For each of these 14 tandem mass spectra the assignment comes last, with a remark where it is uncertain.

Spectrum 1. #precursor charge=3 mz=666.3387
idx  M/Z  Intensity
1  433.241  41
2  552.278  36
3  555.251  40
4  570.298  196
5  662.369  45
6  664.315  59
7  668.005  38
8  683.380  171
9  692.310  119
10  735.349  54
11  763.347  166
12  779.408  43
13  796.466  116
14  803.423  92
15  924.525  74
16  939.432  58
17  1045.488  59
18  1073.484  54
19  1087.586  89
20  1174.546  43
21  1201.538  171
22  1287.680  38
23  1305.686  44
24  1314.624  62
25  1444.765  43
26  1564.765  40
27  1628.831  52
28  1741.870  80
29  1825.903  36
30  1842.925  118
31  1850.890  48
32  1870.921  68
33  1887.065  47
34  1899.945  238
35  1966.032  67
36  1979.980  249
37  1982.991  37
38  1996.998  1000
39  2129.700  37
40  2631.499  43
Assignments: y4 (433.241), y5 +H (570.298), y6 +I (683.380), y7 +L (796.466), y8 +Q (924.525), y9 +Y (1087.586), y11 +AF (1305.686), y15 (1741.870), y16 +T (1842.925), y17 +G (1899.945), b6 (555.251), b7 +H (692.310), b8 +A (763.347), b10 +FY (1073.484), b11 +Q (1201.538), b12 +L (1314.624), b14 +IH (1564.765), b17 +QGT (1850.890), y11-H2O (1287.680), y16-NH3 (1825.903), a7 (664.315), a8 (735.349), a10 (1045.488), parent (1996.998), int. FYQL (552.278)
Hits:
* PGTNGQHAFYQLIHQGTK [almost certain, 99%]
Intensity explained: 77%

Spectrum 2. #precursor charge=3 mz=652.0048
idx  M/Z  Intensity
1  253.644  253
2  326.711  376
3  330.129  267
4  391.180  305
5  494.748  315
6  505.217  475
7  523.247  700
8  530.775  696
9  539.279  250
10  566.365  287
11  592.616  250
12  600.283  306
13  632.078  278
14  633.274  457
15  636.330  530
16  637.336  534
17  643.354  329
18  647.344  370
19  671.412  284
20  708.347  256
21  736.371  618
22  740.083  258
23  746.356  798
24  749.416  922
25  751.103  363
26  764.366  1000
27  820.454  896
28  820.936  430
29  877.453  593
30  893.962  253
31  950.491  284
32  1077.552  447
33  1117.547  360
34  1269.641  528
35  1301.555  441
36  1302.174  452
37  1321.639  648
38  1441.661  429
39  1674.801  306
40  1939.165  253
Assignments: y4 (523.247), y5 +I (636.330), y6 +L (749.416), y7 +A (820.454), y9 +QE (1077.552), y9(2+) (539.279), b6 (764.366), b7 +I (877.453), y11-H2O(2+) (643.354), b4-H2O (505.217), b5-H2O (633.274), b6-H2O (746.356), b8-NH3(2+) (494.748), a6 (736.371)
Hits:
* EQQHQLIQEALIFDNK [highly likely, 90%]
Intensity explained: 47%

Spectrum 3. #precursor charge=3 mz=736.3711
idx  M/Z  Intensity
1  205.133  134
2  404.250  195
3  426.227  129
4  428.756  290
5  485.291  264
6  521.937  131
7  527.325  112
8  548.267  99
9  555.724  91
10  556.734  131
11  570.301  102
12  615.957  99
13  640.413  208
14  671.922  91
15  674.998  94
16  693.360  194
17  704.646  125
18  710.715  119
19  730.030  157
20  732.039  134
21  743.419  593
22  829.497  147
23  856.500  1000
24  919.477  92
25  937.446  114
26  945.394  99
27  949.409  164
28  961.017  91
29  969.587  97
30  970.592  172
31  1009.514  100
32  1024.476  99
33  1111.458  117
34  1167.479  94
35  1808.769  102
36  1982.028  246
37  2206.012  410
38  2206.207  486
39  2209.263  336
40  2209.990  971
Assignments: y5 (570.301), y9(2+) (555.724), y10 +G (1167.479), b7 (743.419), b8 +L (856.500), b8(2+) (428.756), b9 +I (969.587), b9(2+) (485.291)
Hits:
* RPYGVGLLIAGYDDM(ox)GPHIF [highly likely, 90%]
Intensity explained: 30%

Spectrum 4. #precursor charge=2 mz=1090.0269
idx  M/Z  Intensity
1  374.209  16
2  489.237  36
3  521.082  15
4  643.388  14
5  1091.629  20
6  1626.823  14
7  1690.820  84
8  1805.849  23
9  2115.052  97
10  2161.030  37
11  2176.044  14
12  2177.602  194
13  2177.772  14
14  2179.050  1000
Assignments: y6 (643.388), y16 (1690.820), y17 +D (1805.849), b3 +M(ox)LL (374.209), b4 +D (489.237), parent (2179.050)
Hits:
* M(ox)LLDPMGGIVM(diox)TNDGNAILR [less likely, 25%]
* M(ox)LLDPM(diox)GGIVMTNDGNAILR [less likely, 15%]
Localization is not certain.

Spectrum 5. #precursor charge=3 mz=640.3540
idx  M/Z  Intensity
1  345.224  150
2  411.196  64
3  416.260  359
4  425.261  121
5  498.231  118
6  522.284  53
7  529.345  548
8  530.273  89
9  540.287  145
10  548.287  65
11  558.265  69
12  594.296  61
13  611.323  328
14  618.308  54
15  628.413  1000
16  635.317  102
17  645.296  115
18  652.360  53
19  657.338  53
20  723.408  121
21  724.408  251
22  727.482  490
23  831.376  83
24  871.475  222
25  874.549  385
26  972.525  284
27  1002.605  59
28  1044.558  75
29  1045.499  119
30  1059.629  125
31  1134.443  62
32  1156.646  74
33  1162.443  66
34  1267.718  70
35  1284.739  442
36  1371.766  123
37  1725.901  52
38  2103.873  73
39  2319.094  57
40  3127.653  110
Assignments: y3 +GLR (345.224), y4 +A (416.260), y5 +L (529.345), y6 +V (628.413), y7 +V (727.482), y8 +F (874.549), y9 +Q (1002.605), y10 +G (1059.629), y12 +PQ (1284.739), y13 +S (1371.766), b4 (548.287), b5 +S (635.317), b9 (1045.499), y12-NH3 (1267.718), b4-H2O (530.273), int. PQGQ (411.196), int. PQGQF (558.265), int. PQGQFV (657.338)
Hits:
* TIFWSPQGQFVVLAGLR [almost certain, 99%]
Intensity explained: 63%

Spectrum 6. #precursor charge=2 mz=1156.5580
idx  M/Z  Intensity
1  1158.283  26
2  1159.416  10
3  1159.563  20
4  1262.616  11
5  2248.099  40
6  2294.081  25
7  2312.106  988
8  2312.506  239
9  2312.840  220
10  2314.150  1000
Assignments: parent (2312.106)
Hits:
* TYGDLNHLVSATM(ox)SGVTTC(cam)LR [less likely, 30%]

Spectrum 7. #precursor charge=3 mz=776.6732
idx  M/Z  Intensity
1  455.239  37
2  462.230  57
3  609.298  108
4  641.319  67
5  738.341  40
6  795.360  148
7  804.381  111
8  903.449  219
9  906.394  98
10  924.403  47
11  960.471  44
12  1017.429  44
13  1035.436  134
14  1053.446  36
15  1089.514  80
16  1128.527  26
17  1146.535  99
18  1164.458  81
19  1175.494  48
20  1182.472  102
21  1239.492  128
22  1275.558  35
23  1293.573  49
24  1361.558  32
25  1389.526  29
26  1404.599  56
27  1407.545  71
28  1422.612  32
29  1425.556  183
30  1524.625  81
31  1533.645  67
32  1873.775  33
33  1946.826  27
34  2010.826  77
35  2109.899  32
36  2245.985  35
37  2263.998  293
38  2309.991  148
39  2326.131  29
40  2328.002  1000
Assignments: y4 (462.230), y5 +F (609.298), y6 +E (738.341), y7 +G (795.360), y8 +E (924.403), y9 +E(-h2o) (1035.436), y10 +M(ox) (1182.472), y11 +G (1239.492), y13 +GE (1425.556), y14 +V (1524.625), y16 +WY (1873.775), y17 +H (2010.826), y18 +V (2109.899), b4 (455.239), b5 +W (641.319), b6 +Y (804.381), b7 +V (903.449), b8 +G (960.471), b9 +E (1089.514), b10 +G (1146.535), b11 +M(ox) (1293.573), b12 +E(-h2o) (1404.599), b13 +E (1533.645), y8-H2O (906.394), y9-H2O (1017.429), y10-H2O (1164.458), y11-CH4SO (1175.494), y13-CH4SO (1361.558), y13-H2O (1407.545), y17-CH4SO (1946.826), b10-H2O (1128.527), b11-H2O (1275.558), parent (2328.002)
Hits:
* AFVHWYVGEGM(ox)E(-h2o)EGEFSEAR [more likely than not, 80%]
* AFVHWYVGEGM(ox)EE(-h2o)GEFSEAR [less likely, 10%]
Localization is not certain.

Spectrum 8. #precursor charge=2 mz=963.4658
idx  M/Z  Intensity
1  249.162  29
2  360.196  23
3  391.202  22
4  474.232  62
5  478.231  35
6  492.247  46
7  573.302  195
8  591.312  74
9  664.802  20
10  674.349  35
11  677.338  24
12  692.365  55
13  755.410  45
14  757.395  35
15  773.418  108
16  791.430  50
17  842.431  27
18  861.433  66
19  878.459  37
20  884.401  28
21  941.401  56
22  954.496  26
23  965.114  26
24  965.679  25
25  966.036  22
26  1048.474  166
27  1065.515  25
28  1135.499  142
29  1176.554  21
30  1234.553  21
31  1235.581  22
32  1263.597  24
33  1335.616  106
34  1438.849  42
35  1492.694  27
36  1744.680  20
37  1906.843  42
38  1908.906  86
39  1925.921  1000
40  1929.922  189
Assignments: y11 (1048.474), y12 +S (1135.499), y13 +V (1234.553), y14 +T (1335.616), b3 +YLN (391.202), b4 +T (492.247), b5 +V (591.312), b6 +T (692.365), b7 +V (791.430), b8 +S (878.459), b4-H2O (474.232), b5-H2O (573.302), b6-H2O (674.349), b7-H2O (773.418), b8-NH3 (861.433), a2 (249.162), parent (1925.921)
Hits:
* YLNTVTVSPDGSLC(cam)ASGGK [highly likely, 90%]
Intensity explained: 71%

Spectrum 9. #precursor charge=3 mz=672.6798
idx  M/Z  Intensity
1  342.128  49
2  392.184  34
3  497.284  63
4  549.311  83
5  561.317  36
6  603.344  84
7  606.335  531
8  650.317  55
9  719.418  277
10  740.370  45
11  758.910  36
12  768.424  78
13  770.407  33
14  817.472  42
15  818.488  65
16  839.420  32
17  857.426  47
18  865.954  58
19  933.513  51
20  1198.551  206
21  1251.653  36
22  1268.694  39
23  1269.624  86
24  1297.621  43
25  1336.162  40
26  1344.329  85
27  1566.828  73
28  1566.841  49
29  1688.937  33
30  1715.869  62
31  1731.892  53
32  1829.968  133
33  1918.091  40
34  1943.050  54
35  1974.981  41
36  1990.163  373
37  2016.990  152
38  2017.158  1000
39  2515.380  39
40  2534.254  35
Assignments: y4 (549.311), y5 +G (606.335), y6 +I (719.418), y7 +V (818.488), y8 +D (933.513), b7 (857.426), b10 +PED (1198.551), b11 +V (1297.621), b7-H2O (839.420), a11 (1269.624), int. PED (342.128)
Hits:
* LWHLGYSPEDVIGNIFR [highly likely, 90%]
Intensity explained: 34%

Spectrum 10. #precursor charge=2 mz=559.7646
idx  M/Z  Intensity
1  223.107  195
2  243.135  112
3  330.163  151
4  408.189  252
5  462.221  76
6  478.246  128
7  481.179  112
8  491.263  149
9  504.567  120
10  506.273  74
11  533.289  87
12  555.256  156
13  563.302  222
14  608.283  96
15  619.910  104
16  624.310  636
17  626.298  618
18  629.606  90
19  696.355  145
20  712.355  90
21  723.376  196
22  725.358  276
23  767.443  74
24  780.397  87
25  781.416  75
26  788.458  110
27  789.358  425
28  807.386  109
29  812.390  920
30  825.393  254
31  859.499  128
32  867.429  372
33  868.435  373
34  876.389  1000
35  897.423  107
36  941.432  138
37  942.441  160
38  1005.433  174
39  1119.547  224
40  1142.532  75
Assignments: y3 +NM(ox)K (408.189), y4 +F (555.256), y5 +A (626.298), y6 +Y (789.358), y7 +S (876.389), y8 +E (1005.433), b2 +LE (243.135), b3 +S (330.163), b7 (825.393), y4-CH4SO (491.263), y6-CH4SO (725.358), y7-CH4SO (812.390), y8-CH4SO (941.432), y8-CH4SO+i (942.441)
Hits:
* LESYAFNM(ox)K [almost certain, 99%]
Intensity explained: 54%

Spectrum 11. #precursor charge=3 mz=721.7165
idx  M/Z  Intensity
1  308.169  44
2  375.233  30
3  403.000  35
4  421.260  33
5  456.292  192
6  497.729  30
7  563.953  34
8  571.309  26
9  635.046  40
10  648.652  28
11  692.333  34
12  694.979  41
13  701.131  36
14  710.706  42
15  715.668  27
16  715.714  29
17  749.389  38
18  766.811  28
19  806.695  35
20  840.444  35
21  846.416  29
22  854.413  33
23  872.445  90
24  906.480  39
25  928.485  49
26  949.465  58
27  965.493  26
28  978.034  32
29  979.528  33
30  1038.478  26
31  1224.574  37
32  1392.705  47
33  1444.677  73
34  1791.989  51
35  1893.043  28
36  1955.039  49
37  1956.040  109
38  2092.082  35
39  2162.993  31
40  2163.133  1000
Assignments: y4 (456.292), y5 +D (571.309), y17(2+) (928.485), y18 +V (1955.039), y18(2+) (978.034), y19 +H (2092.082), b3 +AHV (308.169), b4 +I (421.260), b13 (1392.705), b16(2+) +SID (854.413), y9-H2O (965.493), parent-H2O(3+) (715.714), parent (2163.133), y18+i (1956.040)
Hits:
* AHVIVM(ox)AATNRPN(deam)SIDPALR [about even, 45%]
* AHVIVM(ox)AATN(deam)RPNSIDPALR [less likely, 35%]
Localization is not certain.

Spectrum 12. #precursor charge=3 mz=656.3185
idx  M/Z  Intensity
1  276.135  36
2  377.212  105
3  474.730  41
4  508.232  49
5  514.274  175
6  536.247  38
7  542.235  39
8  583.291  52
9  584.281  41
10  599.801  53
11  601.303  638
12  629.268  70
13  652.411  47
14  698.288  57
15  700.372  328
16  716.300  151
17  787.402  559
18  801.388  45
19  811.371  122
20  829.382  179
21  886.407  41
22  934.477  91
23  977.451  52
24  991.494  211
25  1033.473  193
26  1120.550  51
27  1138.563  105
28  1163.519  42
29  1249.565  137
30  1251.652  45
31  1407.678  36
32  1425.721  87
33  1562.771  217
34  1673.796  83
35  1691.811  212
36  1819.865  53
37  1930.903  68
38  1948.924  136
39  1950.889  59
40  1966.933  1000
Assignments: y3 +TTR (377.212), y4 +H (514.274), y5 +S (601.303), y6 +V (700.372), y7 +S (787.402), y8 +F (934.477), y9 +G (991.494), y10 +F (1138.563), y11 +I (1251.652), y13 +SS (1425.721), y14 +H (1562.771), y16 +QE (1819.865), b2 +FQ (276.135), b4 +EH (542.235), b5 +S (629.268), b6 +S (716.300), b7 +I (829.382), b9 +FG (1033.473), y5-H2O (583.291), y5-NH3 (584.281), y10-H2O (1120.550), b6-H2O (698.288), b7-H2O (811.371), b9-H2O(2+) (508.232), b10-NH3 (1163.519), b11-H2O (1249.565), a7 (801.388), parent (1966.933)
Hits:
* FQEHSSIFGFSVSHTTR [almost certain, 99%]
Intensity explained: 85%

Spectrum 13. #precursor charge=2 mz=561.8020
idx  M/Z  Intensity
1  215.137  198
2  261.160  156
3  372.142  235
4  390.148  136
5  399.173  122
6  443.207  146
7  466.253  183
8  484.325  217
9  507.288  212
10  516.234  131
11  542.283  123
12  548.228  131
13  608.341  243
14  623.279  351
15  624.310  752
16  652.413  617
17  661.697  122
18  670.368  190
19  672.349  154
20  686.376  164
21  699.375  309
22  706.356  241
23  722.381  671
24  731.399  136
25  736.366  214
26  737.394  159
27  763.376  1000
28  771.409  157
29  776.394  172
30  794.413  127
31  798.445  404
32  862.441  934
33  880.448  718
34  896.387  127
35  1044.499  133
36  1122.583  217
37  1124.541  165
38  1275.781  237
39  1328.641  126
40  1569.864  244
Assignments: y6 (706.356), y8 +VG (862.441), b2 +FI (261.160), b7 (763.376), y7-CH4SO (699.375), y8-CH4SO (798.445)
Hits:
* FIVGAQM(ox)NVK [about even, 60%]

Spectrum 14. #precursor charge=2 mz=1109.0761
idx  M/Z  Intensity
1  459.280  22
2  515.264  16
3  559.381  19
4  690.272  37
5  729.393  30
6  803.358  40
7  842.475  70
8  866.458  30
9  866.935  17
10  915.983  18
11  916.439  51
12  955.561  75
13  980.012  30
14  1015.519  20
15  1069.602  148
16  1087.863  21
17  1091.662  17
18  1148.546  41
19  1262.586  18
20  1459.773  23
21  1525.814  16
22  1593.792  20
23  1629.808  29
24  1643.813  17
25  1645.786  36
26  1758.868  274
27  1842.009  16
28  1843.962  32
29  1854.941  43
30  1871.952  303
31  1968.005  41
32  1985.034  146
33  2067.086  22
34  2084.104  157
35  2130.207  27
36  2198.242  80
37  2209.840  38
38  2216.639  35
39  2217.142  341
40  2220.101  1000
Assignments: y4 (459.280), y10 (1148.546), y11 +N (1262.586), b4 (515.264), b6 +TL (729.393), b7 +I (842.475), b8 +L (955.561), b9 +N (1069.602), b15 (1758.868), b16 +I (1871.952), b17 +L (1985.034), b18 +V (2084.104), b16-NH3 (1854.941), b17-NH3 (1968.005), b18-NH3 (2067.086), a16 (1843.962), parent (2217.142), int. PDNSFE (690.272)
Hits:
* THLYTLILNPDNSFEILVD [almost certain, 99%]
Intensity explained: 53%

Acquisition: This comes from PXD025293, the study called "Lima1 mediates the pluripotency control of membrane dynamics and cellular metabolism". In terms of species, the sample is from Mus musculus. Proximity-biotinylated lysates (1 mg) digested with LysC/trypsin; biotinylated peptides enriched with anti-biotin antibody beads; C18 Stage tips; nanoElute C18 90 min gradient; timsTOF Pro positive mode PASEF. Digestion: trypsin. MS instrument: timsTOF Pro. Multiply charged fragments may be listed at their singly charged m/z, since the data were charge-deconvoluted.